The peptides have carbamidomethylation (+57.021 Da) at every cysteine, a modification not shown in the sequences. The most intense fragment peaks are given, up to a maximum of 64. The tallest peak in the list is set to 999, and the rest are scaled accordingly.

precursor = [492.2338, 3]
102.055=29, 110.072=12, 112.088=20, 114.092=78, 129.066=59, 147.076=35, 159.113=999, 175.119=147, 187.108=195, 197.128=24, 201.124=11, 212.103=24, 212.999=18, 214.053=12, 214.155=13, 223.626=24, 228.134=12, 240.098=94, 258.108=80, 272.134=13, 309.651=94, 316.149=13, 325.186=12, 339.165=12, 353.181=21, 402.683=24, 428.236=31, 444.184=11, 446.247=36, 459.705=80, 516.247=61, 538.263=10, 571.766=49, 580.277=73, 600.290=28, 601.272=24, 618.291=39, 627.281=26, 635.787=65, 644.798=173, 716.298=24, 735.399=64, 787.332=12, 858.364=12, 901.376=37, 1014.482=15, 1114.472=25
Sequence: SVEQINADGDRDR 0.99
Formula: C57H95N21O25
Mass error: -0.8 ppm
Bonds covered: 8 of 12
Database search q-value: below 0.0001
Neutral mass: 1473.680 Da
Peak annotations:
102.055  immonium E
112.088  immonium R-17
159.113  a2
175.119  y1
187.108  b2
223.626  y3(2+)
228.134  int. IN
240.098  int. EQ-18
258.108  int. EQ
272.134  y2-18
309.651  y5(2+)
316.149  b3
402.683  y7(2+)
428.236  y3-18
444.184  int. DGDR
446.247  y3
459.705  y8(2+)
516.247  y9(2+)
571.766  y10-17(2+)
580.277  y10(2+)
600.290  y5-18
601.272  y5-17
618.291  y5
635.787  y11-18(2+)
644.798  y11(2+)
716.298  y6-17
787.332  y7-17
901.376  y8-17

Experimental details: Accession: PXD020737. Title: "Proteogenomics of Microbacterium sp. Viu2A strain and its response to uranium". The sample is from Microbacterium sp. Experimental condition: strain: Viu2A. Protease: trypsin. For these measurements the instrument was Q Exactive HF.